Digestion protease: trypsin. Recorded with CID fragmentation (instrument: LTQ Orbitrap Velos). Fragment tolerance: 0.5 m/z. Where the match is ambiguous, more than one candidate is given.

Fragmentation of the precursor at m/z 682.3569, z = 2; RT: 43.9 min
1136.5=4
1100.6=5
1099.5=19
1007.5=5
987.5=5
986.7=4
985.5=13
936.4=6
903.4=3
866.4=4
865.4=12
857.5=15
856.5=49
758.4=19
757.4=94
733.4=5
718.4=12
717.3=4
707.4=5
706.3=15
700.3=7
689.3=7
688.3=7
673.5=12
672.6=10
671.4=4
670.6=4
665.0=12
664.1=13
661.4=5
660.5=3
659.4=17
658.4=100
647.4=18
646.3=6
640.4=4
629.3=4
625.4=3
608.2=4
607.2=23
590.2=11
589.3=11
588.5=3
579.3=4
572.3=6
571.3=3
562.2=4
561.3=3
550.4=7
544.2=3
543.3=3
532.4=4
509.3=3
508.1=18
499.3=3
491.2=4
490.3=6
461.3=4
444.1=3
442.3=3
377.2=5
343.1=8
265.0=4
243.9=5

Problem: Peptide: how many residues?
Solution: Residue count: 12.

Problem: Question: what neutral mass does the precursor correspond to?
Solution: With 1.00728 as the proton mass, (m/z − 1.00728) × 2 = 1362.699 Da.

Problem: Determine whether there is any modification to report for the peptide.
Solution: No, none.

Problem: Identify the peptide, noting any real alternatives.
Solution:
- YTNEVVPALTEK (very strong)

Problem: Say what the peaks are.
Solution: 265.0 b2, 377.2 y3, 490.3 y4, 508.1 b4, 509.3 b4 isotope, 543.3 y5-18, 550.4 y10^2, 561.3 y5, 579.3 a5, 589.3 b5-18, 590.2 b5-17, 607.2 b5, 608.2 b5 isotope, 640.4 y6-18, 658.4 y6, 659.4 y6 isotope, 673.5 precursor-18^2, 688.3 b6-18, 706.3 b6, 707.4 b6 isotope, 757.4 y7, 758.4 y7 isotope, 856.5 y8, 857.5 y8 isotope, 985.5 y9, 986.7 y9 isotope, 987.5 b9, 1099.5 y10, 1100.6 y10 isotope